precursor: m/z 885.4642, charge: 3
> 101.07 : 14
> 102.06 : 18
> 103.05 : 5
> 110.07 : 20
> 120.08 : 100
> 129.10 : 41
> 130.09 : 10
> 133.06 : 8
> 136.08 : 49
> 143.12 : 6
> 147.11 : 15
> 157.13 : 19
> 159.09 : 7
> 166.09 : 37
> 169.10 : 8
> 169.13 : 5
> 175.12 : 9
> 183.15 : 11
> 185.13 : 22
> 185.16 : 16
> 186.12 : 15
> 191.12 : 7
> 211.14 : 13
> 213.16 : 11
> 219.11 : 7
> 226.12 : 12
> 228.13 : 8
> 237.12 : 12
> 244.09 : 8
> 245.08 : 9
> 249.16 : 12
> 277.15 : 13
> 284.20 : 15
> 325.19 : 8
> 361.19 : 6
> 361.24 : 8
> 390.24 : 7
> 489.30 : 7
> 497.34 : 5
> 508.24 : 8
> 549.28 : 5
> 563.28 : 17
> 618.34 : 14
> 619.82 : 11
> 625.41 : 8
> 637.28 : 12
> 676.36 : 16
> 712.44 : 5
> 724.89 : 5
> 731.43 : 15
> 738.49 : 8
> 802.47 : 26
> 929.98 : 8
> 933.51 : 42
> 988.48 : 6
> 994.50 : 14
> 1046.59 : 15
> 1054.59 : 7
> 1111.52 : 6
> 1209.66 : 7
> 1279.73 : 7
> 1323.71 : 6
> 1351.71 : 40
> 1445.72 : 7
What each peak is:
| m/z | ion |
|---|---|
| 147.11 | y1 |
| 361.24 | y3 |
| 489.30 | y4 |
| 618.34 | y5 |
| 731.43 | y6 |
| 802.47 | y7 |
| 933.51 | y8 |
| 1046.59 | y9 |
| 1209.66 | y10 |
| 213.16 | b2 |
| 497.34 | b4 |
| 625.41 | b5 |
| 738.49 | b6 |
| 1054.59 | b9 |
| 1445.72 | b12 |
| 129.10 | y1-H2O |
| 130.09 | y1-NH3 |
| 185.16 | a2 |
| 157.13 | int. AI-CO |
| 185.13 | int. AI |
| 228.13 | int. VQ |
| 245.08 | int. DE |
| 249.16 | int. YI-CO |
| 277.15 | int. YI |
| 101.07 | Imm-Q |
| 102.06 | Imm-E |
| 120.08 | Imm-F |
| 136.08 | Imm-Y |
Peptide matches:
1) LVK[+57.0215]VQLSNDFDEYIMAIEQTIK (prob. 75%)
2) another sequence or form (prob. 25%)

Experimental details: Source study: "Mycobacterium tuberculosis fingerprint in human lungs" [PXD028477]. The study covers Homo sapiens and Mycobacterium tuberculosis H37Rv. Proof-of-concept study testing whether pulmonary tuberculosis can be diagnosed from exhaled breath condensate (EBC) by detecting Mycobacterium tuberculosis lipids, lipoarabinomannan and proteins. Label-free proteomics compared individual EBCs from smear-positive adult TB patients and culture- or smear-positive children with healthy adults, healthy children and adults with bacterial pneumonia, and followed some children during anti-TB treatment. Experimental condition: material: exhaled breath condensate; extract: total protein, trypsin digest. Proteolysis was carried out with trypsin. The experiment used Q Exactive HF-X as its mass spectrometer.